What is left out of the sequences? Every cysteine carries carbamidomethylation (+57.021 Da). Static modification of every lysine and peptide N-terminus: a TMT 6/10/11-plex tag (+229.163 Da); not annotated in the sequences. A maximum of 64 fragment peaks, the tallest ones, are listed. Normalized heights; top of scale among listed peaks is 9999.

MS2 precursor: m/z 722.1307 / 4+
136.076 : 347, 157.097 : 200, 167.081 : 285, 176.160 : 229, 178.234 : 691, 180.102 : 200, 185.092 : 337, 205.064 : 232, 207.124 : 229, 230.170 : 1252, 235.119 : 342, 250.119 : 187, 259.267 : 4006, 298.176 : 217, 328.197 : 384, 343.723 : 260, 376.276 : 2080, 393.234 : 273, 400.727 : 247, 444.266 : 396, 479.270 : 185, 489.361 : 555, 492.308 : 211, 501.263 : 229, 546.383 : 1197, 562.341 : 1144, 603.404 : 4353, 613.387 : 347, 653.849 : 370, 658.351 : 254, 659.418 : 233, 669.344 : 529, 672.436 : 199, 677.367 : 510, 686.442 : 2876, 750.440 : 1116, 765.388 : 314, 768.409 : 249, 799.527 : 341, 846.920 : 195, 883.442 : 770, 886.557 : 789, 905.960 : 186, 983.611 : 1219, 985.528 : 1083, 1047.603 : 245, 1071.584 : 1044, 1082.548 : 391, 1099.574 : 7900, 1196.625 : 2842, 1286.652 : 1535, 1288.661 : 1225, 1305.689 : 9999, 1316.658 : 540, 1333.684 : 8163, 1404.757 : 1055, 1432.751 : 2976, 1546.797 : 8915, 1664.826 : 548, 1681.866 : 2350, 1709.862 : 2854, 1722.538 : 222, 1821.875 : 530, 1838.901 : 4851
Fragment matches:
m/z 376.276: y1
m/z 489.361: y2
m/z 546.383: y3
m/z 603.404: y4
m/z 750.440: y5
m/z 1047.603: y8
m/z 444.266: b2
m/z 400.727: b5^2+
m/z 985.528: b7
m/z 1099.574: b8
m/z 1196.625: b9
m/z 1333.684: b10
m/z 1432.751: b11
m/z 1546.797: b12
m/z 1709.862: b13
m/z 1838.901: b14
m/z 686.442: y5-CH4SO
m/z 799.527: y6-CH4SO
m/z 886.557: y7-CH4SO
m/z 983.611: y8-CH4SO
m/z 768.409: y12-NH3^2+
m/z 1082.548: b8-NH3
m/z 1316.658: b10-NH3
m/z 765.388: b12-NH3^2+
m/z 846.920: b13-NH3^2+
m/z 1821.875: b14-NH3
m/z 1071.584: a8
m/z 1305.689: a10
m/z 1404.757: a11
m/z 1681.866: a13
m/z 157.097: int PS-CO
m/z 167.081: int PS-H2O
m/z 185.092: int PS
m/z 205.064: int M(+15.99)G
m/z 207.124: int PH-CO
m/z 235.119: int PH
m/z 298.176: int PSI
m/z 136.076: immonium Y
m/z 230.170: cleaved tag
Suggested sequence: VDRAEGQNPHVNYEPSIM(+15.99)GGLK
Probability correct: 99%
Alternative assignments: nothing close
PTMs: oxidation on M18
Chemical formula: C119[13C]8H203N33[15N]2O39S
Precursor error: +1.0 ppm
Matched intensity: 83%
Bond coverage: 15 of 21
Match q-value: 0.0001
Organism: Bacillus subtilis
Order not fixed by the main ion series: V1-D2, R3-E5, G6-Q7, P15-I17

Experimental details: The biological material was derived from Bacillus subtilis PY79. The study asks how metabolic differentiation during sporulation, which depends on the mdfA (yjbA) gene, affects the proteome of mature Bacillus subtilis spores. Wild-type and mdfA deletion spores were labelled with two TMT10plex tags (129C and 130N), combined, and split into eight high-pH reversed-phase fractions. Experimental condition: strain: PY79; material: mature spores; extract: high pH reversed-phase peptide fraction; fraction: 3. Digestion enzyme: trypsin. Spectrometer: Orbitrap Fusion.